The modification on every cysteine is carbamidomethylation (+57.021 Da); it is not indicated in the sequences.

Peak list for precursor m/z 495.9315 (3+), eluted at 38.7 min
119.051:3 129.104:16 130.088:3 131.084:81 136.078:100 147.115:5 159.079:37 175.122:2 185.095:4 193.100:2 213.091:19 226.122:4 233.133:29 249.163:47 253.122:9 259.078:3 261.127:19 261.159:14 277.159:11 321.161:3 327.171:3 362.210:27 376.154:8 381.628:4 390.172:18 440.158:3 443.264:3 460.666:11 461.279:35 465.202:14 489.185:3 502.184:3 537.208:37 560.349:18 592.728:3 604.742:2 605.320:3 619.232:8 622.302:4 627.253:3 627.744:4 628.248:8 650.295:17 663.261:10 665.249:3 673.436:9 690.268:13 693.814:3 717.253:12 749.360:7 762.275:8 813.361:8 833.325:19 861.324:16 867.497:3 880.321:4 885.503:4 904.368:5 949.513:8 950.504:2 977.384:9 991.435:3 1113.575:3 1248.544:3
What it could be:
1) IYPYEM(ox)LVVTNK (near certain, 99%)
PTMs: oxidation on M6 | Monoisotopic mass: 1484.7585 Da | Precursor error: +9.5 ppm | Backbone bonds with an ion: 8 of 11 | Species: Homo sapiens | Residues the ladder does not order: I1-Y2, P3-Y4, E5-M6
Identified fragments: 129.10: y_1-H2O, 130.09: y_1-NH3, 131.08: y_2++, 136.08: immonium Y, 147.12: y_1, 233.13: YP-CO internal, 249.16: a_2, 261.13: YP internal, 261.16: y_2, 277.16: b_2, 362.21: y_3, 390.17: PYE internal, 440.16: YEM(ox) internal, 443.26: y_4-H2O, 461.28: y_4, 537.21: PYEM(ox) internal, 560.35: y_5, 605.32: y_10++, 650.30: PYEM(ox)L internal, 673.44: y_6, 749.36: b_6-CH4SO, 813.36: b_6, 949.51: y_8

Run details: Sample: Homo sapiens. enzyme=trypsin. Fragmentation type: HCD.